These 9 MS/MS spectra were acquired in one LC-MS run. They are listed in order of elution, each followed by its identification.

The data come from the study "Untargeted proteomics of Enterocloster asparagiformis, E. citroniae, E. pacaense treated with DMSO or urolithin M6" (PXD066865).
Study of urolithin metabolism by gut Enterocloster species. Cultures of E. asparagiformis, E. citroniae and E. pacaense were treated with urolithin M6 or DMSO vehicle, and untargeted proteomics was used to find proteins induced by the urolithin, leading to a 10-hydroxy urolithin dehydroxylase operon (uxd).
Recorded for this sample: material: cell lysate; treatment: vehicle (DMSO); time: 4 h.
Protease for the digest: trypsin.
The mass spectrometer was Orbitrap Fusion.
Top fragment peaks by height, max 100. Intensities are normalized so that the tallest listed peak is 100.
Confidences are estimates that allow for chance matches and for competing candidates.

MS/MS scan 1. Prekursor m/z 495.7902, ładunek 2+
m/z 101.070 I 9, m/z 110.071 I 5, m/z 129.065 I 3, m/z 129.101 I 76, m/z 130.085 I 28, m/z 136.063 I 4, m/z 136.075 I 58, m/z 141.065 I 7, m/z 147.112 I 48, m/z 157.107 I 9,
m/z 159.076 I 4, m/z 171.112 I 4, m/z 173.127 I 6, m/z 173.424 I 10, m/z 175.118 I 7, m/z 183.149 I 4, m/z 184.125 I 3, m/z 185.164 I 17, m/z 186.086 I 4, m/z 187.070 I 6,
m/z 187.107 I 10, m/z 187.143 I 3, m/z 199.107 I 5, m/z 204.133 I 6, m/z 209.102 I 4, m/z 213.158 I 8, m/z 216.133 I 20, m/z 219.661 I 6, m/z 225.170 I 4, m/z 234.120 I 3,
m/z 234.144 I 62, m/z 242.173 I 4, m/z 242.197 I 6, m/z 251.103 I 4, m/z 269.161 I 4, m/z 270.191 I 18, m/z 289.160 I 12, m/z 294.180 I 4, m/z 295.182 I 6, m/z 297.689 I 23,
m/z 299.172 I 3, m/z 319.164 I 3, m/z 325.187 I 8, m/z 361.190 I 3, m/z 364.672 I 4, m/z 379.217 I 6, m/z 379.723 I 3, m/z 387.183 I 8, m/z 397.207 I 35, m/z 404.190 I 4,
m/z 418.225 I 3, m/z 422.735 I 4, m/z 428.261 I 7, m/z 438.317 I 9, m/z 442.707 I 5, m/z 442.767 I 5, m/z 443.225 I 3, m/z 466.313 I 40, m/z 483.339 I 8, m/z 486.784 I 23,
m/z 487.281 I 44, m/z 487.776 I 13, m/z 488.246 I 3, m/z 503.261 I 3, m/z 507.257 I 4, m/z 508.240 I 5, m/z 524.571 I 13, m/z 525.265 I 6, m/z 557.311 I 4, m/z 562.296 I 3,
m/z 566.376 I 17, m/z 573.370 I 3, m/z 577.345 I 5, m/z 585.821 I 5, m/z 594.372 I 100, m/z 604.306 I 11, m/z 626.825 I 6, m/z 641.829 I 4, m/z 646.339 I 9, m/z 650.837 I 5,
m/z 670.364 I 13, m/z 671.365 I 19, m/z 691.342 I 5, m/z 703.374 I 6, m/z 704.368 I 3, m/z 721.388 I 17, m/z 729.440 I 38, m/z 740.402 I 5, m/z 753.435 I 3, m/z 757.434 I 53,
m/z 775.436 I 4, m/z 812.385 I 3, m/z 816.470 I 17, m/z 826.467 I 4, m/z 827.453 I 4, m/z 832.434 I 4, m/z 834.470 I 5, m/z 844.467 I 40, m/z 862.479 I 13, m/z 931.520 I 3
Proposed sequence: RIPVQYSK
Confidence: 0.99
Calculated monoisotopic mass: 989.5658 Da
Annotated peaks: Imm-Q 101.070; y1-H2O 129.101; y1-NH3 130.085; Imm-Y 136.075; y1 147.112; y2-H2O 216.133; y2 234.144; a2 242.197; internal-YS 251.103; b2 270.191; b5 2+ 297.689; internal-PVQ 325.187; b6 2+ 379.217; y3 397.207; b7 2+ 422.735; a4 438.317; b4 466.313; parent-H2O 2+ 486.784; parent-NH3 2+ 487.281; internal-PVQY 488.246; y4-H2O 507.257; y4-NH3 508.240; y4 525.265; a5 566.376; b5-NH3 577.345; b5 594.372; y6-H2O 703.374; y6-NH3 704.368; y6 721.388; a6 729.440; b6-NH3 740.402; b6 757.434; y7-H2O 816.470; b7-H2O 826.467; y7 834.470; b7 844.467

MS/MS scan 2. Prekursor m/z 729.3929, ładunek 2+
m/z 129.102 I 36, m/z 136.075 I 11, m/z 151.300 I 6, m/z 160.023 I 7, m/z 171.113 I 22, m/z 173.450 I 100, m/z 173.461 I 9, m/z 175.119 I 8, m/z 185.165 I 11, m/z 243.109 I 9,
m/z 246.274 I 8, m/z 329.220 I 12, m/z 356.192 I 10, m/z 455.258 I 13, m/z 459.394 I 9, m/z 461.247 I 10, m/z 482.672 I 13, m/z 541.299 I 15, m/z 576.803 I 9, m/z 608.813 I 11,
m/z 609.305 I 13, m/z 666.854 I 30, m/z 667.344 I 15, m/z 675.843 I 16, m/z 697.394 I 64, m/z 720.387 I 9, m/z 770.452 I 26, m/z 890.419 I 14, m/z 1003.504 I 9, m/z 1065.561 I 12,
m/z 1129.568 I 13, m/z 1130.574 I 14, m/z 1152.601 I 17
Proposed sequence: KLSPDM(ox)PLVTGQR
Confidence: 0.99
Calculated monoisotopic mass: 1456.7708 Da
Annotated peaks: y1 175.119; b3 329.220; y4 461.247; b5 541.299; parent-CH4SO 2+ 697.394; parent-H2O 2+ 720.387; y7 770.452; y10 1129.568; y10 13C 1130.574; y11-CH4SO 1152.601

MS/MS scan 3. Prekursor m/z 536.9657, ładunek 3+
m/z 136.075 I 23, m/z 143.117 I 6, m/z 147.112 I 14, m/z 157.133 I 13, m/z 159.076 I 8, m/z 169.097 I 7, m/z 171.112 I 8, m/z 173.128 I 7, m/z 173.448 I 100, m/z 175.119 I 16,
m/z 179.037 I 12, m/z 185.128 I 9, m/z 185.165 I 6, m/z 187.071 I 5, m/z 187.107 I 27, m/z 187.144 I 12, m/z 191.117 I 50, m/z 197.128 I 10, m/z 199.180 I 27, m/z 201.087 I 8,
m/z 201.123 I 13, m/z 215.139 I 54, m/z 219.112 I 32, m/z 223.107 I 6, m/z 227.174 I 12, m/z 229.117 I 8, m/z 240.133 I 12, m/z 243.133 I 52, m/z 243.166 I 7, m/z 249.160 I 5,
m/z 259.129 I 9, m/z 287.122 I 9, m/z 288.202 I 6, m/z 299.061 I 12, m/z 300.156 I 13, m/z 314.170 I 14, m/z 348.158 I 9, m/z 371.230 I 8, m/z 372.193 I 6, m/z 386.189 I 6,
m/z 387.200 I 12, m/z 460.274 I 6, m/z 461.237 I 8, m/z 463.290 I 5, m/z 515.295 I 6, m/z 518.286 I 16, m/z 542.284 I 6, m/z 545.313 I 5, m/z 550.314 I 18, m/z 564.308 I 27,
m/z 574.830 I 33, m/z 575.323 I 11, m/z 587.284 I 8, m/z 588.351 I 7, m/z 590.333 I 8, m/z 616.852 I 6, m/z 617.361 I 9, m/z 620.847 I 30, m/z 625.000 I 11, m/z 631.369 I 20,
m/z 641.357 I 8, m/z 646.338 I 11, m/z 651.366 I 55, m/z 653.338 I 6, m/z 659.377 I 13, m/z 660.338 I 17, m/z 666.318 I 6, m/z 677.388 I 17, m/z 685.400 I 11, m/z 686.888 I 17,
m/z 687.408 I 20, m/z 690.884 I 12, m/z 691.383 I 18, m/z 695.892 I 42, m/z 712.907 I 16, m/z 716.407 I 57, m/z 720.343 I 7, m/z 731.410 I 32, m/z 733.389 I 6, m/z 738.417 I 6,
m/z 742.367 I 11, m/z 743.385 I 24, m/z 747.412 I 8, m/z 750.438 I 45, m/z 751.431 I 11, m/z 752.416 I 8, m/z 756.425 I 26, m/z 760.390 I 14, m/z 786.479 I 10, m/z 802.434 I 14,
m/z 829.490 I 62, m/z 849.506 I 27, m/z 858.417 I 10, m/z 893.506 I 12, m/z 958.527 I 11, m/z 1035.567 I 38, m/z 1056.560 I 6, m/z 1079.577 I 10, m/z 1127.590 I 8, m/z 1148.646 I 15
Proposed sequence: FAELLGEVVTSSTKK
Confidence: 0.99
Calculated monoisotopic mass: 1607.8770 Da
Annotated peaks: y1 147.112; a2 191.117; b2 219.112; internal-LGE 300.156; internal-AEL 314.170; b3 348.158; b4 461.237; y4 463.290; y10 2+ 518.286; y5 550.314; y11 2+ 574.830; y12 2+ 631.369; y6 651.366; y13-H2O 2+ 686.888; y13 2+ 695.892; y14 2+ 731.410; b7-H2O 742.367; y7 750.438; b7 760.390; y8 849.506; b9 958.527; y10 1035.567; y11 1148.646

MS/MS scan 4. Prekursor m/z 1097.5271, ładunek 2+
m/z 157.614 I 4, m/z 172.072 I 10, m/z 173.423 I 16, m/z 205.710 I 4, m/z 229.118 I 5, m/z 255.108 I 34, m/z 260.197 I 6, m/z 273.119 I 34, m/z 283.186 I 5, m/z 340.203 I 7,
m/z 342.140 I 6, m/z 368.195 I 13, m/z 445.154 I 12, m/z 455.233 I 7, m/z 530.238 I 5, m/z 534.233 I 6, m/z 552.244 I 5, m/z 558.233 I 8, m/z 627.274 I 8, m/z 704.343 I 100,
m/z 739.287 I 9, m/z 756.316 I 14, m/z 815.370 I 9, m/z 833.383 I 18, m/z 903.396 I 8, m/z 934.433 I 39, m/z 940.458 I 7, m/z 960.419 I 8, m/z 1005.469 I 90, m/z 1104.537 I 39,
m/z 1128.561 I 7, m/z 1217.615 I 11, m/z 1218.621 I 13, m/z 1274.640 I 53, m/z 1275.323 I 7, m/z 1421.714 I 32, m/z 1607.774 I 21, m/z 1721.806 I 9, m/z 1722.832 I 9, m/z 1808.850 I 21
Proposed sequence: GNTISNGEFGLVATEPC[+58.0055]WIK
Confidence: 0.90
Taxon: Enterocloster hominis
Annotated peaks: b2 172.072; b3-H2O 255.108; y2 260.197; b3 273.119; b4-H2O 368.195; internal-PC[+58.0055]W 445.154; internal-PC[+58.0055]WI 558.233; b7-NH3 627.274; y5 704.343; b8-NH3 756.316; y6-H2O 815.370; y6 833.383; y7 934.433; y8 1005.469; y9 1104.537; y10 1217.615; y10 13C 1218.621; y11 1274.640; y12 1421.714; y14 1607.774; y15 1721.806; y16 1808.850

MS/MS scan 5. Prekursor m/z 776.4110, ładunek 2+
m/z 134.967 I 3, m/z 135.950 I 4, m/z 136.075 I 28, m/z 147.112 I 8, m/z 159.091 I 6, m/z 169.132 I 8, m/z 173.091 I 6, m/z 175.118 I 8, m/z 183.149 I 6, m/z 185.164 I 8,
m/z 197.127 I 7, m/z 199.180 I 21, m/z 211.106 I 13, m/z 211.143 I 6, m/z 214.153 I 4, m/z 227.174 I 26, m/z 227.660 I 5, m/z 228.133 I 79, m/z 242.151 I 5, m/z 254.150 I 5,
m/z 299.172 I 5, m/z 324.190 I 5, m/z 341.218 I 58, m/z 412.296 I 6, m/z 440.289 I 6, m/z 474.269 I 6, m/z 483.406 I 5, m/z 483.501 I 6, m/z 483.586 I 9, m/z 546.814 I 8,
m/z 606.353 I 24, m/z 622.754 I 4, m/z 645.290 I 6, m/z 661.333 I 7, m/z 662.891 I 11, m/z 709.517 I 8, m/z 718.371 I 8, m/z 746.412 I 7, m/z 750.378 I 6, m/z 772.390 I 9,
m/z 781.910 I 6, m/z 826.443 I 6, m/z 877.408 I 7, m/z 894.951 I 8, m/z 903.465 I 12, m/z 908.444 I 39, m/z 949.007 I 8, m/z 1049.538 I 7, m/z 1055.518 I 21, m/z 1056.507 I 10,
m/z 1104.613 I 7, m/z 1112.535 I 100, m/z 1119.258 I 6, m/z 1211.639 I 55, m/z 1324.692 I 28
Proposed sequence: VQLVGFGTFEVAER
Confidence: 0.99
Calculated monoisotopic mass: 1550.8093 Da
Annotated peaks: y1 175.118; b2-NH3 211.106; internal-QL-CO 214.153; b2 228.133; internal-QL 242.151; b3-NH3 324.190; b3 341.218; b4 440.289; y4 474.269; y13-NH3 2+ 718.371; y6 750.378; y8 908.444; y9 1055.518; y10 1112.535; y12 1324.692

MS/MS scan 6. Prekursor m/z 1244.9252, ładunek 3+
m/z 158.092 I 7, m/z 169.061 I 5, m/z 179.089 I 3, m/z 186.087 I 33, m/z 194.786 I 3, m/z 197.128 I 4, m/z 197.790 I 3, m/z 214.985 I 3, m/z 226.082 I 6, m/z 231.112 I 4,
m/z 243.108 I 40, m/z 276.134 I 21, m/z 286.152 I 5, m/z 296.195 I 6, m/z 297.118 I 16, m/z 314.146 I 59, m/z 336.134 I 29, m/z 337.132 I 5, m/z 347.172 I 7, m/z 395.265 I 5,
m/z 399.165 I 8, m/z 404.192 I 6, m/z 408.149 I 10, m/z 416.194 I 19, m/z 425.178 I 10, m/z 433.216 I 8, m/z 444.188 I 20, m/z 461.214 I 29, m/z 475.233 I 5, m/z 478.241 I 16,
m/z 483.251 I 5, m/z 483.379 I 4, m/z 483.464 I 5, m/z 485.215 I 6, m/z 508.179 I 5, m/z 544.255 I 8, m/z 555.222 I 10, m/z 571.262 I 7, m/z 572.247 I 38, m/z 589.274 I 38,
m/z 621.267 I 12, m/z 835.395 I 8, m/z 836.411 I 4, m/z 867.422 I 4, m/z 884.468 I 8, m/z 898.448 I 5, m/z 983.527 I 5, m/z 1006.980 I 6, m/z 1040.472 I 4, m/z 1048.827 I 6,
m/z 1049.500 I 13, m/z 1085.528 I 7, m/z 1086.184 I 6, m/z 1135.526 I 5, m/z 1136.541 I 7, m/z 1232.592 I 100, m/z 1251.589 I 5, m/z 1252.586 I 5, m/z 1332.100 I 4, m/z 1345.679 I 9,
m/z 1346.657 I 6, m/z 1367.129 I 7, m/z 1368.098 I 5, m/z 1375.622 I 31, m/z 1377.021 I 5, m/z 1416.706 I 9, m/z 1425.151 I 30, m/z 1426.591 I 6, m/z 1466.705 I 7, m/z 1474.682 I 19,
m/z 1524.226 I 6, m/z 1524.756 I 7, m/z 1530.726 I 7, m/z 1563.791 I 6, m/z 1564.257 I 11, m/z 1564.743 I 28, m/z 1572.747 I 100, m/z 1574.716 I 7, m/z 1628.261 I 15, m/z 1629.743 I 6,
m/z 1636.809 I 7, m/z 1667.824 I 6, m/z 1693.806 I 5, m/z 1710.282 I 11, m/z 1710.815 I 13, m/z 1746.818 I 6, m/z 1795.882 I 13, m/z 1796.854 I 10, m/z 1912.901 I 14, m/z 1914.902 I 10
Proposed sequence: NAGAFQPVVVSC[+58.0055]TELFTDGAHNAIPSNVTILGDC[+58.0055]R
Confidence: 0.90
Taxon: [Clostridium] asparagiforme
Annotated peaks: a2 158.092; b2-NH3 169.061; b2 186.087; internal-PV 197.128; y3 2+ 226.082; b3 243.108; internal-FQ 276.134; a4 286.152; internal-PVV 296.195; b4-NH3 297.118; b4 314.146; y2 336.134; internal-AFQ 347.172; internal-PVVV 395.265; internal-GAFQ 404.192; a5 433.216; b5-NH3 444.188; b5 461.214; y4 508.179; b6-H2O 571.262; b6-NH3 572.247; b6 589.274; y5 621.267; y7 835.395; b9-NH3 867.422; b9 884.468; y17 2+ 898.448; b10 983.527; y10 1135.526; y21 2+ 1136.541; y11 1232.592; y23 2+ 1251.589; y24 2+ 1332.100; y12 1345.679; y25-NH3 2+ 1367.129; y25 2+ 1375.622; y13 1416.706; y26 2+ 1425.151; y27 2+ 1474.682; y28 2+ 1524.226; y29-NH3 2+ 1564.257; y29 2+ 1572.747; y30-NH3 2+ 1628.261; y30 2+ 1636.809; y15 1667.824; y31 2+ 1710.282; y17 1795.882

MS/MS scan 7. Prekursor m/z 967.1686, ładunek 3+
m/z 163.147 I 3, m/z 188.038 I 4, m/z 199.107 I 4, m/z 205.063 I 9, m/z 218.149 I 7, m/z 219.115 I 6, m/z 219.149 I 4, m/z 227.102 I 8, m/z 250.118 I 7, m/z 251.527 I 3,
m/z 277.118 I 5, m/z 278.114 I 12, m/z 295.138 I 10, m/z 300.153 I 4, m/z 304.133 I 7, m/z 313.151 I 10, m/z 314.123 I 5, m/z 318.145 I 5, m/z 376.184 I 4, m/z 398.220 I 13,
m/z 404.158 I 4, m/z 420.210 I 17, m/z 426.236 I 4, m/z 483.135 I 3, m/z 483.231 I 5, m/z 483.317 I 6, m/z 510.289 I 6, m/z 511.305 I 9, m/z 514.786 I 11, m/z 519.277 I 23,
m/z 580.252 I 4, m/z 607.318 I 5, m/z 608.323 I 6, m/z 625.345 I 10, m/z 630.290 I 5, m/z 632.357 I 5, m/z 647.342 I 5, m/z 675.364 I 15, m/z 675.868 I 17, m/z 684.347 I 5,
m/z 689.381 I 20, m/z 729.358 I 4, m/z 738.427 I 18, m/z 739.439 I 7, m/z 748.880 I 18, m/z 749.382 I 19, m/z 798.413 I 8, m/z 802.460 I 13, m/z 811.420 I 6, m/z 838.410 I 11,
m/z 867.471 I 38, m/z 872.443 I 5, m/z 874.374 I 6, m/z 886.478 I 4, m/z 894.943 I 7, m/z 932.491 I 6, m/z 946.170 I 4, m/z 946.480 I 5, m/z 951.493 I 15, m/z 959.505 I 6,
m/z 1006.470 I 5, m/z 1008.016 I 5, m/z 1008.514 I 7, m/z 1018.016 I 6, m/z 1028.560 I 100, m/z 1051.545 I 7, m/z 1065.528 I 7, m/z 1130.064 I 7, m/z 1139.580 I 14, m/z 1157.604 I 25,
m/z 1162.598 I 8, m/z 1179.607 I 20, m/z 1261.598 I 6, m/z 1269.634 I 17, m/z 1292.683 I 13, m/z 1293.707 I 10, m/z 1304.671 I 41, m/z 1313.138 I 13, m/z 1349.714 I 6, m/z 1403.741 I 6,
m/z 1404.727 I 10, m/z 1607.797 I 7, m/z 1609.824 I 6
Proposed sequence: FIHINIEPSQIGM(ox)VFEPELGIVSDAK
Confidence: 0.99
Calculated monoisotopic mass: 2898.4837 Da
Taxon: Enterocloster citroniae
Annotated peaks: internal-EP-CO 199.107; internal-GM(ox) 205.063; y2 218.149; internal-EP 227.102; internal-FE 277.118; internal-PSQ-H2O 295.138; internal-ELG 300.153; internal-GM(ox)V 304.133; internal-PSQ 313.151; internal-IGM(ox) 318.145; internal-VFE 376.184; b3 398.220; y4 420.210; internal-PSQI 426.236; internal-PELGI 510.289; b4 511.305; y10 2+ 514.786; y5 519.277; b5-NH3 608.323; b5 625.345; internal-PSQIGM(ox) 630.290; y6 632.357; b12 2+ 675.364; b12 2+ 13C 675.868; y7 689.381; b6 738.427; b13 2+ 748.880; b13 2+ 13C 749.382; b14 2+ 798.413; y8 802.460; b7 867.471; y19-H2O 2+ 1008.016; y19-H2O 2+ 13C 1008.514; y10 1028.560; b9 1051.545; y11-H2O 1139.580; y11 1157.604; b10-NH3 1162.598; b10 1179.607; b11 1292.683; y12 1304.671; b12 1349.714; y13 1403.741; y15 1607.797

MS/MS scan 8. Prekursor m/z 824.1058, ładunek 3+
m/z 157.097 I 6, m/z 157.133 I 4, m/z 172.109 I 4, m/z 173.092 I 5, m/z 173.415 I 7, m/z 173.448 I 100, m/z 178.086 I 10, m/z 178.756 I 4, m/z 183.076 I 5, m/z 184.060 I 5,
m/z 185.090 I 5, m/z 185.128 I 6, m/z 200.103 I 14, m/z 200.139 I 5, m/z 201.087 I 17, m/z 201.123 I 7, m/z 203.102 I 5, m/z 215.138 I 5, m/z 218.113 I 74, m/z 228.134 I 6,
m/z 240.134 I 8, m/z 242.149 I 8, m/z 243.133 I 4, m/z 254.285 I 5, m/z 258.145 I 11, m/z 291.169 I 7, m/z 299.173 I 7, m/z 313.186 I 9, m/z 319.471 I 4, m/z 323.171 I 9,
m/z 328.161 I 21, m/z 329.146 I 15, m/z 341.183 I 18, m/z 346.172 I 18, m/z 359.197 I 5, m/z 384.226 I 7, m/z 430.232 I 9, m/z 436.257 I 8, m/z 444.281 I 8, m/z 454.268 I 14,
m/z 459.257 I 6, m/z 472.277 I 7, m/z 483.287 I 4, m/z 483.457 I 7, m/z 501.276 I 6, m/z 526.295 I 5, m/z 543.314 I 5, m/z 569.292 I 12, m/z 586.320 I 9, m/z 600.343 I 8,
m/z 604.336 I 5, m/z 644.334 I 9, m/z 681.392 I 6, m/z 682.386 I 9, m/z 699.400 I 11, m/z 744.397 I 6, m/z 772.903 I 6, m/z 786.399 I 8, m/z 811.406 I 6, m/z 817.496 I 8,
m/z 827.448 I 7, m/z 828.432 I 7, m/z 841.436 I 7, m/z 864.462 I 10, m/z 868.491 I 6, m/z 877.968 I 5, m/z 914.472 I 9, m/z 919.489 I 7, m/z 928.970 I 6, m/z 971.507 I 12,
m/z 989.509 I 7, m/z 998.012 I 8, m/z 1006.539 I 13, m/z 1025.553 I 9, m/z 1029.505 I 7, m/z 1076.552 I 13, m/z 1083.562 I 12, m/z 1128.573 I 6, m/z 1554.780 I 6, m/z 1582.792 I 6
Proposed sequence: GVTTLNIETLEDVDKVVNALQAQ
Confidence: 0.99
Calculated monoisotopic mass: 2469.2962 Da
Taxon: [Clostridium] asparagiforme
Annotated peaks: b2 157.097; y2-H2O 200.103; y2-NH3 201.087; y2 218.113; b3-H2O 240.134; b3 258.145; internal-NAL 299.173; internal-VVN 313.186; y3-H2O 328.161; y3-NH3 329.146; b4-H2O 341.183; y3 346.172; b4 359.197; internal-VVNA 384.226; internal-TTLN 430.232; a5 444.281; b5-H2O 454.268; y4 459.257; b5 472.277; b6-NH3 569.292; b6 586.320; y6 644.334; b7-H2O 681.392; b7-NH3 682.386; b7 699.400; b16 2+ 864.462; b19-NH3 2+ 998.012; b19 2+ 1006.539; b10-NH3 1025.553

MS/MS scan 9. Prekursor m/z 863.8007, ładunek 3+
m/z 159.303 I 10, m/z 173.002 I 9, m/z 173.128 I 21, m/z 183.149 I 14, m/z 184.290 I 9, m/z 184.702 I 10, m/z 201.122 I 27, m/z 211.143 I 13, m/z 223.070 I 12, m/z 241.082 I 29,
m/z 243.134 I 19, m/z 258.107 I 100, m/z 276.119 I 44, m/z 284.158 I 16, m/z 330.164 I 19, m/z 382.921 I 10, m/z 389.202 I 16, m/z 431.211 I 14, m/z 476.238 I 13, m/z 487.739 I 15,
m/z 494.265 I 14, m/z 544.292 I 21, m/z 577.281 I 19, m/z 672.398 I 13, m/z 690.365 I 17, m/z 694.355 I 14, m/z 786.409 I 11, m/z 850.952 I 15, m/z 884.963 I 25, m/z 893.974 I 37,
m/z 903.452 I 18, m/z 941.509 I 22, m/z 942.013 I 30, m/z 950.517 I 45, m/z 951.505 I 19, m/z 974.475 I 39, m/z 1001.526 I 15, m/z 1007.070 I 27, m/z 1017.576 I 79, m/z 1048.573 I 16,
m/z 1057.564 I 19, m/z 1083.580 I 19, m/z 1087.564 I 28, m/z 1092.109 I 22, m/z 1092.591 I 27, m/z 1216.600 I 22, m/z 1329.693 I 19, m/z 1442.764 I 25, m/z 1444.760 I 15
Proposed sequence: STLKEDSAAALELLKESILTSLEQ
Confidence: 0.99
Calculated monoisotopic mass: 2588.3796 Da
Taxon: [Clostridium] asparagiforme
Annotated peaks: internal-SI-CO 173.128; internal-SI 201.122; internal-LE 243.134; y2-H2O 258.107; y2 276.119; b3-H2O 284.158; internal-ESI 330.164; y3 389.202; internal-TSLE 431.211; y4 476.238; b10 2+ 487.739; b11 2+ 544.292; y5 577.281; y6 690.365; y7-NH3 786.409; b17-H2O 2+ 884.963; b17 2+ 893.974; b9 903.452; b18-H2O 2+ 941.509; b18-NH3 2+ 942.013; b18 2+ 950.517; b10 974.475; y9-H2O 1001.526; b19 2+ 1007.070; b20-H2O 2+ 1048.573; b20 2+ 1057.564; b11 1087.564; b21-H2O 2+ 1092.109; b21-NH3 2+ 1092.591; b12 1216.600; b13 1329.693; b14 1442.764